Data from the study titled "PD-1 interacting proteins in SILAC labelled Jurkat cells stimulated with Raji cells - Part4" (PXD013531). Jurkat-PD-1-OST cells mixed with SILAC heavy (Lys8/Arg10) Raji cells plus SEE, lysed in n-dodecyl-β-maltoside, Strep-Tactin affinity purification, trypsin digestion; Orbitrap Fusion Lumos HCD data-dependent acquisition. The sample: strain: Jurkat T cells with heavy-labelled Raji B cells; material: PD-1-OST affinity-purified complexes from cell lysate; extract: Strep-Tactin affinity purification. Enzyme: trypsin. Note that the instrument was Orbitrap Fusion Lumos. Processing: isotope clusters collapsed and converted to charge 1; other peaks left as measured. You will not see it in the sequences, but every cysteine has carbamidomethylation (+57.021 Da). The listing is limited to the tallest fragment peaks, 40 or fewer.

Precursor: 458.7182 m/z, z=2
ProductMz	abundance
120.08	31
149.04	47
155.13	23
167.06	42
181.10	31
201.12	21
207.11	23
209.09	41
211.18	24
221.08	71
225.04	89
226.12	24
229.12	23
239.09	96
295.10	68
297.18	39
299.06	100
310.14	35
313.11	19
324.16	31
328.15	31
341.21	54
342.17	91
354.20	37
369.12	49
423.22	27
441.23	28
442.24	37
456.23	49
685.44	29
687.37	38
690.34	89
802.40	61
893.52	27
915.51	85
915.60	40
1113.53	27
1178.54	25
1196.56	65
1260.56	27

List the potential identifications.
EPSFDWK[+8.0142]
Certainty: 98%
Could also be: none in contention

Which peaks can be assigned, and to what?
imm. F = 120.08, y1 = 155.13, b2-H2O = 209.09, y2 = 341.21, y3 = 456.23, y5 = 690.34